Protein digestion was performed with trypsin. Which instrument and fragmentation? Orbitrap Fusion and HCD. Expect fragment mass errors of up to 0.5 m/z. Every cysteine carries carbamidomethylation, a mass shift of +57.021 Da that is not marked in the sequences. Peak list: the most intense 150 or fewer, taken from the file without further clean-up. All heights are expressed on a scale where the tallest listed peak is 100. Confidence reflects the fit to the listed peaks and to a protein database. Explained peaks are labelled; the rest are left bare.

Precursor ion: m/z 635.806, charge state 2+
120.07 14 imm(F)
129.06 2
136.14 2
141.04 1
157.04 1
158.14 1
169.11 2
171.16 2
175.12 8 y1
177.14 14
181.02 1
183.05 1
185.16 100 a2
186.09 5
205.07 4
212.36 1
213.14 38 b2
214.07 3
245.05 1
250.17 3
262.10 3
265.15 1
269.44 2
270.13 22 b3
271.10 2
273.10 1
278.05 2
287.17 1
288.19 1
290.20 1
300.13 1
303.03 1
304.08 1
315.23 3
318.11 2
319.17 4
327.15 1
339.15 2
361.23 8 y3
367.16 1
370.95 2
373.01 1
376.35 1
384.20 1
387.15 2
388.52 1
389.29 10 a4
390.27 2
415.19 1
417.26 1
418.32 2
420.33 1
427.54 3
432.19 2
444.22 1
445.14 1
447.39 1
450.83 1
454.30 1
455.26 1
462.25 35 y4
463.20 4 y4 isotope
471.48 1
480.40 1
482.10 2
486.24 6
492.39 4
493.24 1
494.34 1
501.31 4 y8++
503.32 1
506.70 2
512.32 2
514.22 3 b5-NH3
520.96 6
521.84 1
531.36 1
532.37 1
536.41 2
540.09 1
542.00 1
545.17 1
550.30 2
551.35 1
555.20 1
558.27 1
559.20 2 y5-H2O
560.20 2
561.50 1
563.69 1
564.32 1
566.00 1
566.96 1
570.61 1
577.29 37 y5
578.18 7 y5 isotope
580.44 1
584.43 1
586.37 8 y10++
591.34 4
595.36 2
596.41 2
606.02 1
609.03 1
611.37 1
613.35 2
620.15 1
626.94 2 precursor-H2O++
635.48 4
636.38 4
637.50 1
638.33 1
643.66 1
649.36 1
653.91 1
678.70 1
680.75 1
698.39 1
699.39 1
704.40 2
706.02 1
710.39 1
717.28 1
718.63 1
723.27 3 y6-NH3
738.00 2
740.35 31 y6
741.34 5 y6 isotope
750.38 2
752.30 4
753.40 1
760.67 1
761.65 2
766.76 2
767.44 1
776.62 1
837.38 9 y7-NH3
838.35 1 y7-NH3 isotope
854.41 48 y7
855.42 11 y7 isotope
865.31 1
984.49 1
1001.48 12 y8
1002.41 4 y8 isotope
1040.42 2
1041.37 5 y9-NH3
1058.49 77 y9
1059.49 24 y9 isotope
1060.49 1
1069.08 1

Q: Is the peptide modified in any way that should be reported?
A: No, there is none to report.

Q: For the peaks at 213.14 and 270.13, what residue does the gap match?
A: Here the gap is 56.99, a match for glycine (G) with its residue mass of 57.02.

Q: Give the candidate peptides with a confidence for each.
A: VLGFNYDTGER
Confidence: near certain, 99%

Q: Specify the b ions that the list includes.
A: b2 and b3.

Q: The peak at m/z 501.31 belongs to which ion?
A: The peak at m/z 501.31 is assigned to y8++, which represents the last 8 residues (FNYDTGER), charge 2+.

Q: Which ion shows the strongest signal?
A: m/z 185.16: a2, the first 2 residues (VL), charge 1+, minus CO.

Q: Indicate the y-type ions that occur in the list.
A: y1, y3, y4, y5, y6, y7, y8, y9 and y10.